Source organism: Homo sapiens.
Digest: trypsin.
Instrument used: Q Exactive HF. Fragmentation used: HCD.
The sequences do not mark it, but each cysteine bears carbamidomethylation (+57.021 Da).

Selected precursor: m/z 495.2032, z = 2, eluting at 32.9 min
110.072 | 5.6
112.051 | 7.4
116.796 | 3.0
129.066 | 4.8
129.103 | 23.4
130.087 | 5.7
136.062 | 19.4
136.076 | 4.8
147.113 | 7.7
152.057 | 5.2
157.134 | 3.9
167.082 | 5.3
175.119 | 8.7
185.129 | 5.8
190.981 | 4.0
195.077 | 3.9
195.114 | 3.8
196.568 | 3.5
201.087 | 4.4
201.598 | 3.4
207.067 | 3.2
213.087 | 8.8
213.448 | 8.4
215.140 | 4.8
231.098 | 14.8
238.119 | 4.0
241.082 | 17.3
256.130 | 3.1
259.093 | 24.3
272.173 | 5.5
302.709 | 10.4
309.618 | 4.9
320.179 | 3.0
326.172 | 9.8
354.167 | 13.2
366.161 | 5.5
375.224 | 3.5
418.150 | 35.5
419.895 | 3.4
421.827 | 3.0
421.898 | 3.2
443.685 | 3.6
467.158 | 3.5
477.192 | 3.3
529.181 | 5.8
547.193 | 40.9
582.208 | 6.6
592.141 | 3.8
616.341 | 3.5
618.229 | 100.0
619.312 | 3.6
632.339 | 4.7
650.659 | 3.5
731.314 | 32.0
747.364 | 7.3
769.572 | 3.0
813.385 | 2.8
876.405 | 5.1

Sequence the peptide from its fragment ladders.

The neutral mass is 988.392 Da for the 2+ precursor at m/z 495.2032.

y-ion ladder, read starting at the C-terminus, from H2O plus a proton (19.018):
y1 175.119: +156.101 = R
y2 418.150: +243.031 = Y(+79.97)
y3 547.193: +129.043 = E
y4 618.229: +71.036 = A
y5 731.314: +113.085 = L/I
MH+ - last y ion: 258.09 = perhaps E + E

That gives {258.09}LAEY[+79.9663]R; these steps do not settle the rest. Any L could be I.

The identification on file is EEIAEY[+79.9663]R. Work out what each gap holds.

The gap of 258.09 is EE, calculated 258.085.
Whole peptide: calculated 988.390 Da, measured 988.392.

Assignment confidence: 0.98
Fragment assignments:
m/z 175.119: y1
m/z 418.150: y2
m/z 547.193: y3
m/z 618.229: y4
m/z 309.618: y4++
m/z 731.314: y5
m/z 366.161: y5++
m/z 259.093: b2
m/z 529.181: y3-H2O
m/z 241.082: b2-H2O
m/z 354.167: b3-H2O
m/z 231.098: a2
m/z 157.134: IA-CO internal
m/z 185.129: IA internal
m/z 201.087: AE internal
m/z 136.076: immonium Y